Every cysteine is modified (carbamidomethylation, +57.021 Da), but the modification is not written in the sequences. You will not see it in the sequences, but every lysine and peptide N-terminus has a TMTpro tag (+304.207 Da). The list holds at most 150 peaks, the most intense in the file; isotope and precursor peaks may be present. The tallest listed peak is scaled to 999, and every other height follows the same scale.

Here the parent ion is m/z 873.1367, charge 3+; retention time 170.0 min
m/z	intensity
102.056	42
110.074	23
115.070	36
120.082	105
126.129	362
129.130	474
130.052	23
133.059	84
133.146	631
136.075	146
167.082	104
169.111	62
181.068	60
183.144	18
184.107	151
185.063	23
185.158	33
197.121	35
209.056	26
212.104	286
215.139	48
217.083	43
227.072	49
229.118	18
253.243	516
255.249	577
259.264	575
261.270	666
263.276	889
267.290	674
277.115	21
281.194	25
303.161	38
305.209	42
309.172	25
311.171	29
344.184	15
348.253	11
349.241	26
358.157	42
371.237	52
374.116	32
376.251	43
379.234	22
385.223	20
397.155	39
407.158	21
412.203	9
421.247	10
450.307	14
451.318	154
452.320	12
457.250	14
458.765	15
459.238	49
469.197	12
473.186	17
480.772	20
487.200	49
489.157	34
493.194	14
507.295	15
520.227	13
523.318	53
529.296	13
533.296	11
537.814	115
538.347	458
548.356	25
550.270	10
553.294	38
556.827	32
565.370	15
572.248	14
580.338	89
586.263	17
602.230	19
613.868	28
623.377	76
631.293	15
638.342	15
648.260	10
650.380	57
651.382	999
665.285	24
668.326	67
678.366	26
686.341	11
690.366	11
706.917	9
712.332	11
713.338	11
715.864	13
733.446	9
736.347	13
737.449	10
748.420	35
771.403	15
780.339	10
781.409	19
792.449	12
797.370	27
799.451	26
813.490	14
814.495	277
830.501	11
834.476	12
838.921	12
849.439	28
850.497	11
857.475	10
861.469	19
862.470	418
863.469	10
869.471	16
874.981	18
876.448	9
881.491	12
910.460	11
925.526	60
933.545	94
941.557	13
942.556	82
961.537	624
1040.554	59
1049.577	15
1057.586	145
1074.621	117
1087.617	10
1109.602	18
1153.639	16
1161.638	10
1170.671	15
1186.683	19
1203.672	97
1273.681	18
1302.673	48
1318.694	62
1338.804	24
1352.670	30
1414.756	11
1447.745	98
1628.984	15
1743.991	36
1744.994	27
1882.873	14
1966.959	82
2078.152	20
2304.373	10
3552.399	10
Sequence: AFGAPNVLEDEIDQYLSK - 99%
Chemical formula: C106[13C]14H187N23[15N]4O37
Theoretical neutral mass: 2616.3932 Da
Backbone bonds with an ion: 17 of 17
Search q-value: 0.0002
Measured neutral mass: 2616.388 Da
Order taken from the database: none
Ions assigned:
- E immonium, 102.056
- F immonium, 120.082
- reporter, 126.129
- reporter, 129.130
- reporter, 133.146
- Y immonium, 136.075
- int. PNV, 311.171
- a1, 348.253
- int. LED, 358.157
- int. EDE, 374.116
- b1, 376.251
- y1, 451.318
- y1 isotope, 452.320
- int. DEID, 473.186
- int. LEDE, 487.200
- b2, 523.318
- y6²⁺, 529.296
- y2, 538.347
- int. PNVLE, 553.294
- b3, 580.338
- a4, 623.377
- b4, 651.382
- int. PNVLED, 668.326
- b5, 748.420
- y4, 814.495
- a6, 834.476
- b6, 862.470
- b6 isotope, 863.469
- y12-H2O²⁺, 869.471
- y5-NH3, 925.526
- a7, 933.545
- y5, 942.556
- b7, 961.537
- y6-NH3, 1040.554
- y6, 1057.586
- b8, 1074.621
- y7-NH3, 1153.639
- y7, 1170.671
- b9, 1203.672
- b10, 1318.694
- b11, 1447.745
- b15, 1966.959

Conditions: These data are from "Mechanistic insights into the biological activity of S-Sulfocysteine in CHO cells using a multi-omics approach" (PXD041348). Sample species: Cricetulus griseus. The enzyme used for digestion was trypsin. Source instrument: timsTOF Pro.